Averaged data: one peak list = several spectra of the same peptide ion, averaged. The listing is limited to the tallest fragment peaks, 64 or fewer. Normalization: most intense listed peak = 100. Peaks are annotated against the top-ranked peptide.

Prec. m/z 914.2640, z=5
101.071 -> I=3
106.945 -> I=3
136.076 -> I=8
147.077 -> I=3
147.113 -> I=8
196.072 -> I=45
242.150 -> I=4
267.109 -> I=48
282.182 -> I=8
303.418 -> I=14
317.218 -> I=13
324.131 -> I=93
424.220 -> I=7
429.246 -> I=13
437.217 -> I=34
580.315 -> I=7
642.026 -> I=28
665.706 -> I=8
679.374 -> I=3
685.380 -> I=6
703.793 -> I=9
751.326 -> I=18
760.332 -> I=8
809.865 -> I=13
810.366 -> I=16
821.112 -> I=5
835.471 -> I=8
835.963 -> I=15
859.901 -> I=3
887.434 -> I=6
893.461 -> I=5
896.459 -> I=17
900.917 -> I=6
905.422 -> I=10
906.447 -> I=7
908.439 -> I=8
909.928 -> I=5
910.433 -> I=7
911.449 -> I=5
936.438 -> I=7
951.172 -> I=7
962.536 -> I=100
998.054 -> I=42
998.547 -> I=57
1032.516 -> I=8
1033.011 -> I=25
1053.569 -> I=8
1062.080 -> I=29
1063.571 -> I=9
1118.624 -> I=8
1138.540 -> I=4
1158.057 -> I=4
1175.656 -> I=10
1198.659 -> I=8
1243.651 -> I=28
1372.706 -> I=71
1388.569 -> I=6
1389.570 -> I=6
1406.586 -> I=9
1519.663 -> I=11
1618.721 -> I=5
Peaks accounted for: y12^2 = 685.38, y15^2 +STI = 835.96, y18^2 +PGV = 962.54, y18^3 = 642.03, y19^2 +A = 998.05, y19^3 = 665.71, y20^2 +Q = 1062.08, y21^2 +L = 1118.62, y22^2 +N = 1175.66, b13 = 1406.59, b13^2 = 703.79, b14 +I = 1519.66, b14^2 = 760.33, b15 +V = 1618.72, b15^2 = 809.87, b17^2 +VT = 909.93, y20-NH3^2 = 1053.57, b13-H2O = 1388.57, b14-H2O^2 = 751.33, b17-H2O^2 = 900.92, b18-H2O^2 = 936.44, imm Q = 101.07, b15^2 M+1 = 810.37, b17^2 M+1 = 910.43, y19^2 M+1 = 998.55, b13-H2O M+1 = 1389.57
Peptide call: Q[Gln->pyro-Glu]EPTDTPVSHDDTIVVTAAEQNLQAPGVSTITADEIRKNPVAR, probability 0.90
Modified residues: cyclisation to pyroglutamate on Q1
Chemical formula: C194H316N56O71
Calculated monoisotopic mass: 4566.2838 Da
Share of listed intensity explained: 45%
Protein: Ferrienterobactin receptor (fepA, P05825)
Residues: 23-65
Species: Escherichia coli
Residues whose order the peaks leave open: Q1-T13, V16-T17, A18-Q21, P26-V28, S29-I31, T32-R43

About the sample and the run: Sample from Escherichia coli. MS/MS fragmentation: HCD.